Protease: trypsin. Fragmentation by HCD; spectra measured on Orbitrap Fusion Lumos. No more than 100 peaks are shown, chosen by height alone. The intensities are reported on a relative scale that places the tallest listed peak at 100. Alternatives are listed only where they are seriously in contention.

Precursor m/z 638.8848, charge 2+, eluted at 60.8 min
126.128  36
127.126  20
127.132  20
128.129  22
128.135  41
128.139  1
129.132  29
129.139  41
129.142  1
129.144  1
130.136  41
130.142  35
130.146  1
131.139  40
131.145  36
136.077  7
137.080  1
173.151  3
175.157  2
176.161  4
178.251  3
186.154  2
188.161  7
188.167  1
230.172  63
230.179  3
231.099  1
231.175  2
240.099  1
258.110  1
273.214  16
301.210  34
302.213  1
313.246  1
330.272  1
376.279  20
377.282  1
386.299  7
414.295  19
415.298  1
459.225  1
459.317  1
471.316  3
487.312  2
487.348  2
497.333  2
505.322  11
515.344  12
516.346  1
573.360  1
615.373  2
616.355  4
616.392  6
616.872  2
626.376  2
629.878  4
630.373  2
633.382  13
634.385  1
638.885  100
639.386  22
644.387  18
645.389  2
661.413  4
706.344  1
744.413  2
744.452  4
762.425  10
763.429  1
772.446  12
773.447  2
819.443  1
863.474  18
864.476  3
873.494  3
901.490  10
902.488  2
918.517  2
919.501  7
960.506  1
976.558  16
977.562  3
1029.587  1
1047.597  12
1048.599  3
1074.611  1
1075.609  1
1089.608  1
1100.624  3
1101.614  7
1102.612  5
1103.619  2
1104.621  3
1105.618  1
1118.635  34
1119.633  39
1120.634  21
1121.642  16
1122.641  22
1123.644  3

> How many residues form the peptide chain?
The peptide has 7 residues.

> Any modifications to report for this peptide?
Yes. What should be reported: a TMT 6/10/11-plex tag on the N-terminus and a TMT 6/10/11-plex tag on K7.

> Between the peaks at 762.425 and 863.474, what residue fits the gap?
The match is threonine (T): gap 101.049, residue mass 101.048.

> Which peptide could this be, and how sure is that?
(+229.16)-ALTEQEK(+229.16)
Confidence in the match: 99%

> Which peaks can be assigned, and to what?
| m/z | ion |
|---|---|
| 126.13 | reporter ion |
| 127.13 | reporter ion |
| 127.13 | reporter ion |
| 128.13 | reporter ion |
| 128.14 | reporter ion |
| 128.14 | reporter ion |
| 129.13 | reporter ion |
| 129.14 | reporter ion |
| 129.14 | reporter ion |
| 129.14 | reporter ion |
| 130.14 | reporter ion |
| 130.14 | reporter ion |
| 130.15 | reporter ion |
| 131.14 | reporter ion |
| 131.15 | reporter ion |
| 230.17 | cleaved tag |
| 231.10 | internal TE |
| 231.18 | cleaved tag M+1 |
| 240.10 | internal EQ-H2O |
| 258.11 | internal EQ |
| 273.21 | a1 |
| 301.21 | b1 |
| 302.21 | b1 M+1 |
| 376.28 | y1 |
| 377.28 | y1 M+1 |
| 386.30 | a2 |
| 414.30 | b2 |
| 415.30 | b2 M+1 |
| 487.31 | y2-H2O |
| 487.35 | a3 |
| 497.33 | b3-H2O |
| 505.32 | y2 |
| 515.34 | b3 |
| 516.35 | b3 M+1 |
| 615.37 | y3-H2O |
| 616.36 | y3-NH3 |
| 616.39 | a4 |
| 626.38 | b4-H2O |
| 629.88 | parent-H2O^2 |
| 633.38 | y3 |
| 634.39 | y3 M+1 |
| 638.89 | parent^2 |
| 639.39 | parent^2 M+1 |
| 644.39 | b4 |
| 645.39 | b4 M+1 |
| 744.41 | y4-H2O |
| 744.45 | a5 |
| 762.43 | y4 |
| 763.43 | y4 M+1 |
| 772.45 | b5 |
| 773.45 | b5 M+1 |
| 863.47 | y5 |
| 864.48 | y5 M+1 |
| 873.49 | a6 |
| 901.49 | b6 |
| 902.49 | b6 M+1 |
| 976.56 | y6 |
| 977.56 | y6 M+1 |